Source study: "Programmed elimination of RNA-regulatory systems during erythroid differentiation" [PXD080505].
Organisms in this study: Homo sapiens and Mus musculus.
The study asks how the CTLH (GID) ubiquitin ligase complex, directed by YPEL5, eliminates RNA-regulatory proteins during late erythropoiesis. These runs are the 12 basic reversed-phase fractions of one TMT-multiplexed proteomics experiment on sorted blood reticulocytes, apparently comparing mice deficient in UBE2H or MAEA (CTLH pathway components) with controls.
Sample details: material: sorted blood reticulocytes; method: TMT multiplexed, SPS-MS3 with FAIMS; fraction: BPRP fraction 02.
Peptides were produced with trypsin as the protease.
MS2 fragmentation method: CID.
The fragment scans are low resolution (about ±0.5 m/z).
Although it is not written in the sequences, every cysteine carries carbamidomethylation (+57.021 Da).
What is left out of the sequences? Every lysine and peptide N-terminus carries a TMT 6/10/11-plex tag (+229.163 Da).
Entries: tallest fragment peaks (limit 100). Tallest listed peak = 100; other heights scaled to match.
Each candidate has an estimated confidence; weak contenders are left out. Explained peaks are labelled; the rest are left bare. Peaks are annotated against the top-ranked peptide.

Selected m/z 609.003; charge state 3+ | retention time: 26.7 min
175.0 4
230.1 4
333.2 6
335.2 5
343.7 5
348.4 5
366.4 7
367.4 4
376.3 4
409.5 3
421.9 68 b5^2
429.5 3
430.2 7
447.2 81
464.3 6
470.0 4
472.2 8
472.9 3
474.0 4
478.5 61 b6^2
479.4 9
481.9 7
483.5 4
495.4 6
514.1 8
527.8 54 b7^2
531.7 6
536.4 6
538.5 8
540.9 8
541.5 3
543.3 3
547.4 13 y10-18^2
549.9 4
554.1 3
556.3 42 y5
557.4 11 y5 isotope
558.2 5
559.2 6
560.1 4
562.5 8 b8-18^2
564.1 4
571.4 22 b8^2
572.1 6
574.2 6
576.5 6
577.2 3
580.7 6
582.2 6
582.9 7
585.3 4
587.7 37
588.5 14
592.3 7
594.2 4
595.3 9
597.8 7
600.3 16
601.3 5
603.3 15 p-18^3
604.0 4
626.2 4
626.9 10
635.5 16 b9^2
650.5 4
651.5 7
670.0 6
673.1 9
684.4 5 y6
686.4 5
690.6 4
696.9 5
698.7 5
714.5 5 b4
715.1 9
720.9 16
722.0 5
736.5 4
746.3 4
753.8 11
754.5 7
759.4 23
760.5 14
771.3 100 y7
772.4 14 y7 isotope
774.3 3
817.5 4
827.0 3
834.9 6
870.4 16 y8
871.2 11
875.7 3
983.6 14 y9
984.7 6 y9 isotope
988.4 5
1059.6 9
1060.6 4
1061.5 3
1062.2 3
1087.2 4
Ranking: {"M(+15.99)LSHQLVSQPGLNR": 0.99}
Modified residues: oxidation on M1; Matched intensity: 44%; Backbone bonds with an ion: 6 of 13; Order not shown by the fragments: M1-H4, P10-R14